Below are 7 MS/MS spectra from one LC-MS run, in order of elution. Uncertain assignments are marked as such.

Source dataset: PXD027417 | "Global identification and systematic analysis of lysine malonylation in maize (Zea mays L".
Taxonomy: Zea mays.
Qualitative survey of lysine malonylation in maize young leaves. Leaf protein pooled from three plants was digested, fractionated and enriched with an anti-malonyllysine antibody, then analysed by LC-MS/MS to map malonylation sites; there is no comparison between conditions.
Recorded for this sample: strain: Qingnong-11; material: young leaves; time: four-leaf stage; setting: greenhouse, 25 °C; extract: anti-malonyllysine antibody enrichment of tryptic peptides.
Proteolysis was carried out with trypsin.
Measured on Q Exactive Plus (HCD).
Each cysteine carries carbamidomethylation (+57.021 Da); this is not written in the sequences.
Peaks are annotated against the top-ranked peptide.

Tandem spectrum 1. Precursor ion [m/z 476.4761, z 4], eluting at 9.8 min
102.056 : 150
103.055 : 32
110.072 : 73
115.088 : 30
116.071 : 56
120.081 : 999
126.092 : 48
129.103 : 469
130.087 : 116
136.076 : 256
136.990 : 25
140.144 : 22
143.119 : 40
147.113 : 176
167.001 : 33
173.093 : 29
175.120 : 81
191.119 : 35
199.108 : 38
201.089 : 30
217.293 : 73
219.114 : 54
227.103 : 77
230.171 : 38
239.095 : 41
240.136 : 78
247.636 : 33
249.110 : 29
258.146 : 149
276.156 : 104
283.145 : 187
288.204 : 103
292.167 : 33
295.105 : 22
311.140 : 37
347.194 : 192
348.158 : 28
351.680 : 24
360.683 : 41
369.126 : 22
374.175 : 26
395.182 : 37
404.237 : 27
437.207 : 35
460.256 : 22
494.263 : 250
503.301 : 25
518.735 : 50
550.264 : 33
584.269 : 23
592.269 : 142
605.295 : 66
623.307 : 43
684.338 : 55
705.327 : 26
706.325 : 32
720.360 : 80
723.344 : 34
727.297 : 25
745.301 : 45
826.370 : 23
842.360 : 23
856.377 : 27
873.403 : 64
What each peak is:
| m/z | ion |
|---|---|
| 147.113 | y1 +K |
| 276.156 | y2 +Q[+0.9840] |
| 347.194 | y3 +A |
| 494.263 | y4 +F |
| 247.636 | y4++ |
| 623.307 | y5 +E |
| 720.360 | y6 +P |
| 360.683 | y6++ |
| 311.140 | b2 +FY |
| 826.370 | b6 |
| 592.269 | b9++ +KND |
| 395.182 | b9+++ |
| 129.103 | y1-H2O |
| 130.087 | y1-NH3 |
| 258.146 | y2-H2O |
| 605.295 | y5-H2O |
| 351.680 | y6-H2O++ |
| 550.264 | b4-H2O |
| 283.145 | a2 |
| 173.093 | internal AQ[+0.9840]-CO |
| 191.119 | internal FA-CO |
| 199.108 | internal PE-CO |
| 201.089 | internal AQ[+0.9840] |
| 219.114 | internal FA |
| 227.103 | internal PE |
| 292.167 | internal YK |
| 348.158 | internal EFA |
| 374.175 | internal PEF |
| 102.056 | Imm-E |
| 120.081 | Imm-F |
| 136.076 | Imm-Y |
Top hit: FYKEEEKNDPEFAQ[+0.9840]K
How sure: 99%
Other contenders: none

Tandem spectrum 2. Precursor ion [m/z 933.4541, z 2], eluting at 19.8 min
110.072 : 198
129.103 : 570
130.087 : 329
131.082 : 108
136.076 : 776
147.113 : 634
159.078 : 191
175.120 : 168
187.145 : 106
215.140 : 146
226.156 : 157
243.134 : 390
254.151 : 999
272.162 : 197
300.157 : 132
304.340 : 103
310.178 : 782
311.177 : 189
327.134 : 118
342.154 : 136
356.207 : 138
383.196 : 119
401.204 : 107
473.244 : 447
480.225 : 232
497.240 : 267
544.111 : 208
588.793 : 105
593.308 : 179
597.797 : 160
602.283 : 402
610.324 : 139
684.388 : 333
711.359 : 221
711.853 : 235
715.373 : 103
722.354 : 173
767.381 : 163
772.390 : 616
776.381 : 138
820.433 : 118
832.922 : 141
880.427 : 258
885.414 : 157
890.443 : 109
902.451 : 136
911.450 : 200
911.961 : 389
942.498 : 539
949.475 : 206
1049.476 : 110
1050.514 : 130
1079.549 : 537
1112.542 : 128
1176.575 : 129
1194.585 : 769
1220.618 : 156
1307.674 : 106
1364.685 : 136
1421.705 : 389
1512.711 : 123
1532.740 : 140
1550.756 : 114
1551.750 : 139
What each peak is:
| m/z | ion |
|---|---|
| 147.113 | y1 +K |
| 310.178 | y2 +Y |
| 473.244 | y3 +Y |
| 602.283 | y4 +E |
| 715.373 | y5 +I |
| 772.390 | y6 +G |
| 159.078 | b2 +GT |
| 272.162 | b3 +L |
| 401.204 | b4 +E |
| 880.427 | b9 |
| 129.103 | y1-H2O |
| 130.087 | y1-NH3 |
| 254.151 | b3-H2O |
| 383.196 | b4-H2O |
| 497.240 | b6-H2O |
| 610.324 | b7-H2O |
| 131.082 | a2 |
| 187.145 | internal TL-CO |
| 215.140 | internal TL |
| 243.134 | internal LE |
| 300.157 | internal LEG |
| 327.134 | internal YY |
| 110.072 | Imm-H |
| 136.076 | Imm-Y |
| 311.177 | y2 iso1 |
Top hit: GTLEGGIN[+0.9840]HK[+86.0004]GIEYYK
How sure: 90%
Other contenders: none

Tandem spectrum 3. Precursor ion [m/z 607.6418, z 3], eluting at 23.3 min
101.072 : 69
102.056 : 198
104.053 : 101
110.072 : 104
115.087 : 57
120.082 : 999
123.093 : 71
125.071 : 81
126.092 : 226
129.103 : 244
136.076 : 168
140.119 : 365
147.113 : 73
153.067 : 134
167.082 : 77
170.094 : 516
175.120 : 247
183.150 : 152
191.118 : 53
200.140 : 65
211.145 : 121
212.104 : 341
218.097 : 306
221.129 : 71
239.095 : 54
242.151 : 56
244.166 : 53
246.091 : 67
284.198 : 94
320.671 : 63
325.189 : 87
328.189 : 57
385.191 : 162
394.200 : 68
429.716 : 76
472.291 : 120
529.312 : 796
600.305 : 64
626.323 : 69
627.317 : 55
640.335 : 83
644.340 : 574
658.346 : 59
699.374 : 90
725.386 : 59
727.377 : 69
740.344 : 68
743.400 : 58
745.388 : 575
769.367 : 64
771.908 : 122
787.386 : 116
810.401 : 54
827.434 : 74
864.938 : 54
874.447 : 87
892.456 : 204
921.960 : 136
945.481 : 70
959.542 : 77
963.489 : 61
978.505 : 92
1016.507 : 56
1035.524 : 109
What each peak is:
| m/z | ion |
|---|---|
| 175.120 | y1 +R |
| 472.291 | y4 +PSL |
| 529.312 | y5 +G |
| 644.340 | y6 +N[+0.9840] |
| 745.388 | y7 +T |
| 892.456 | y8 +F |
| 963.489 | y9 +A |
| 328.189 | b2 +LK[+86.0004] |
| 658.346 | b6 |
| 787.386 | b7 +E |
| 394.200 | b7++ |
| 429.716 | b8++ +A |
| 626.323 | y6-H2O |
| 627.317 | y6-NH3 |
| 727.377 | y7-H2O |
| 874.447 | y8-H2O |
| 945.481 | y9-H2O |
| 640.335 | b6-H2O |
| 320.671 | b6-H2O++ |
| 385.191 | b7-H2O++ |
| 102.056 | Imm-E |
| 120.082 | Imm-F |
Top hit: LK[+86.0004]ASATEAAFTN[+0.9840]GPSLR
How sure: 40%
Other contenders: none

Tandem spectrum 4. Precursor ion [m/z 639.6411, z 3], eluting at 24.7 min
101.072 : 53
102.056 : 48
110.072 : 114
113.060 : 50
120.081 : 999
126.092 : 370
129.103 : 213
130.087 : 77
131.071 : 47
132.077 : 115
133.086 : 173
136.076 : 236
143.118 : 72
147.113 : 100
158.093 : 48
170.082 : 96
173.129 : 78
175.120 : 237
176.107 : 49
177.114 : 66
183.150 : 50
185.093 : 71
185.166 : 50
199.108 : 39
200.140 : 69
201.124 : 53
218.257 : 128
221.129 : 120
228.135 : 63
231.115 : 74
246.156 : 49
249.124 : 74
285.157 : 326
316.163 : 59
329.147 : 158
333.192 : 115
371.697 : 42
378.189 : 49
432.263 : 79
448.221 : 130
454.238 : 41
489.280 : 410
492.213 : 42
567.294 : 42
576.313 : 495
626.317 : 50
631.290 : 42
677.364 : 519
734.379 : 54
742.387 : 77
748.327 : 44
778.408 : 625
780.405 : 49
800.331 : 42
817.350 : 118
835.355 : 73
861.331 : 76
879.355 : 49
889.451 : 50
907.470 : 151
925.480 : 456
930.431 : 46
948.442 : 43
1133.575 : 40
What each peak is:
| m/z | ion |
|---|---|
| 175.120 | y1 +R |
| 246.156 | y2 +A |
| 333.192 | y3 +S |
| 432.263 | y4 +V |
| 489.280 | y5 +G |
| 576.313 | y6 +S |
| 677.364 | y7 +T |
| 778.408 | y8 +T |
| 925.480 | y9 +F |
| 329.147 | b2 +NK[+86.0004] |
| 492.213 | b3 +Y |
| 879.355 | b8 |
| 158.093 | y1-NH3 |
| 316.163 | y3-NH3 |
| 907.470 | y9-H2O |
| 454.238 | y9-H2O++ |
| 861.331 | b8-H2O |
| 173.129 | internal SI-CO |
| 201.124 | internal SI |
| 221.129 | internal FT-CO |
| 231.115 | internal FT-H2O |
| 249.124 | internal FT |
| 120.081 | Imm-F |
| 136.076 | Imm-Y |
Top hit: NK[+86.0004]YGN[+0.9840]GASIFTTSGVSAR
How sure: 90%
Other contenders: none

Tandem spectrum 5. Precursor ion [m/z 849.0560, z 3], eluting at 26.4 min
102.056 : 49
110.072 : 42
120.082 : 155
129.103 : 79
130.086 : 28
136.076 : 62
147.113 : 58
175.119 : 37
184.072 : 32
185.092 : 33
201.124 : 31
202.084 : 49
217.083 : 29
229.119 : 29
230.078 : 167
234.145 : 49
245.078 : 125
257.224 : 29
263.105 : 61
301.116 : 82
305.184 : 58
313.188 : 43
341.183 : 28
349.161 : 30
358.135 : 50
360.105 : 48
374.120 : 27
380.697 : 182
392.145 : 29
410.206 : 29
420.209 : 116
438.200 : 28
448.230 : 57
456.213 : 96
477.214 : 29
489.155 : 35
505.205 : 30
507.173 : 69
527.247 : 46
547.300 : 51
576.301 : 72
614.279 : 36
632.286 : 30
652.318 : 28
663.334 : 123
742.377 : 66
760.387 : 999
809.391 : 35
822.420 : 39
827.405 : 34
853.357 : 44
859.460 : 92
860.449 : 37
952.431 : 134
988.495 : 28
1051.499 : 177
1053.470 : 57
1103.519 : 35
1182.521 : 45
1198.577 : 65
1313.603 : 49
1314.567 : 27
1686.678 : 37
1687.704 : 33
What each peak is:
| m/z | ion |
|---|---|
| 147.113 | y1 +K |
| 234.145 | y2 +S |
| 305.184 | y3 +A |
| 420.209 | y4 +D |
| 576.301 | y6 +GV |
| 663.334 | y7 +S |
| 760.387 | y8 +P |
| 380.697 | y8++ |
| 859.460 | y9 +V |
| 988.495 | y10 +E |
| 1103.519 | y11 +D |
| 230.078 | b2 +N[+0.9840]N |
| 301.116 | b3 +A |
| 358.135 | b4 +G |
| 505.205 | b5 +F |
| 853.357 | b8 +PHN |
| 952.431 | b9 +V |
| 1051.499 | b10 +V |
| 1198.577 | b11 +F |
| 1313.603 | b12 +D |
| 129.103 | y1-H2O |
| 130.086 | y1-NH3 |
| 742.377 | y8-H2O |
| 202.084 | a2 |
| 477.214 | a5 |
| 185.092 | internal PS |
| 201.124 | internal EV-CO |
| 217.083 | internal DE-CO |
| 229.119 | internal EV |
| 245.078 | internal DE |
| 263.105 | internal FD |
| 313.188 | internal NVV |
| 341.183 | internal VPSG |
| 349.161 | internal PHN |
| 360.105 | internal DED |
| 374.120 | internal EDE |
| 392.145 | internal FDE |
| 448.230 | internal PHNV |
| 456.213 | internal PSGVD |
| 489.155 | internal DEDE |
| 507.173 | internal FDED |
| 527.247 | internal PSGVDA |
| 547.300 | internal PHNVV |
| 102.056 | Imm-E |
| 110.072 | Imm-H |
| 120.082 | Imm-F |
| 860.449 | y9 iso1 |
Top hit: N[+0.9840]NAGFPHNVVFDEDEVPSGVDASK
How sure: 80%
Other contenders: NN[+0.9840]AGFPHNVVFDEDEVPSGVDASK (prob. 15%)

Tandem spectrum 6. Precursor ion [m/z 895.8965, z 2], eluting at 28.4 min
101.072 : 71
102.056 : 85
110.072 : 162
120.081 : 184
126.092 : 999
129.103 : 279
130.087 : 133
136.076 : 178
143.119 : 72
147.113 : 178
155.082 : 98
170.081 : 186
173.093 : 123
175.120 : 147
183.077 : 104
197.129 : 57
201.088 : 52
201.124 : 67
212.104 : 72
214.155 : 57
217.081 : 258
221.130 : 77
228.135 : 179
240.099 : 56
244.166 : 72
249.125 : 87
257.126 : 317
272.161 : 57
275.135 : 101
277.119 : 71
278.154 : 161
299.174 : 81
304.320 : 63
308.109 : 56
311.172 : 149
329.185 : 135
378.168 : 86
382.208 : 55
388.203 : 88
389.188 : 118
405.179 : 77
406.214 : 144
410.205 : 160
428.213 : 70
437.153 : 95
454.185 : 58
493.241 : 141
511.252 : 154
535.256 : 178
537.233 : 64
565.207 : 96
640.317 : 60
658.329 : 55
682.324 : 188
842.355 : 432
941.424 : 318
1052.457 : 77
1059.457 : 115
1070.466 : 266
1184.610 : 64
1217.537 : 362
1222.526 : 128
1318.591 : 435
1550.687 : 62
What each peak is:
| m/z | ion |
|---|---|
| 147.113 | y1 +K |
| 278.154 | y2 +M |
| 406.214 | y3 +Q |
| 535.256 | y4 +E |
| 682.324 | y5 +F |
| 842.355 | y6 +C |
| 941.424 | y7 +V |
| 1070.466 | y8 +E |
| 1217.537 | y9 +F |
| 1318.591 | y10 +T |
| 201.088 | b2 +EA |
| 129.103 | y1-H2O |
| 130.087 | y1-NH3 |
| 388.203 | y3-H2O |
| 389.188 | y3-NH3 |
| 1052.457 | y8-H2O |
| 183.077 | b2-H2O |
| 240.099 | b3-H2O |
| 102.056 | a1 |
| 173.093 | a2 |
| 378.168 | internal TFE |
| 405.179 | internal FEQ |
| 437.153 | internal CFE |
| 565.207 | internal CFEQ |
| 101.072 | Imm-Q |
| 120.081 | Imm-F |
Top hit: EAGK[+86.0004]TFEVCFEQMK isolated at M+1
How sure: 90%
Other contenders: none

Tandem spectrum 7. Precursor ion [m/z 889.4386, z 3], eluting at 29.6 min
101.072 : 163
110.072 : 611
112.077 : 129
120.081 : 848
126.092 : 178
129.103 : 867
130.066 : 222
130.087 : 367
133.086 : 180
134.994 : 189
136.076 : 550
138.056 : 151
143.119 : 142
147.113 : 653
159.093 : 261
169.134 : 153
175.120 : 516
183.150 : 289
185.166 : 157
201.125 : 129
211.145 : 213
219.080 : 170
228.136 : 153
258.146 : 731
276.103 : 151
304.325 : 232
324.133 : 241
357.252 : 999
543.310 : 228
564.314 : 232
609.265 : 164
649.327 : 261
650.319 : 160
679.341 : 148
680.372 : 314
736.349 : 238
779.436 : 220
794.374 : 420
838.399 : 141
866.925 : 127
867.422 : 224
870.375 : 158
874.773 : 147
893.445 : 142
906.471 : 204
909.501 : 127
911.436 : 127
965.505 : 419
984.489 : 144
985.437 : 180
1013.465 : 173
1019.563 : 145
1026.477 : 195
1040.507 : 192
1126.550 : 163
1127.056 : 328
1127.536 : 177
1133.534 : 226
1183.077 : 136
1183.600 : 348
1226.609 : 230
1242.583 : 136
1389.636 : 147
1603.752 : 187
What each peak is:
| m/z | ion |
|---|---|
| 147.113 | y1 +K |
| 357.252 | y3 +PI |
| 543.310 | y5 +AD |
| 680.372 | y6 +H |
| 779.436 | y7 +V |
| 965.505 | y9 +GE |
| 1226.609 | y12 +GGF |
| 1603.752 | y15 +FDD |
| 984.489 | y18++ +HNI |
| 258.146 | b3 +SGI |
| 129.103 | y1-H2O |
| 130.087 | y1-NH3 |
| 228.136 | y4-NH3++ |
| 985.437 | b19-NH3++ |
| 324.133 | internal HAD |
| 110.072 | Imm-H |
| 120.081 | Imm-F |
Top hit: SGIIGK[+86.0004]GHNIFDDGGFGEVHADPIK
How sure: 40%
Other contenders: none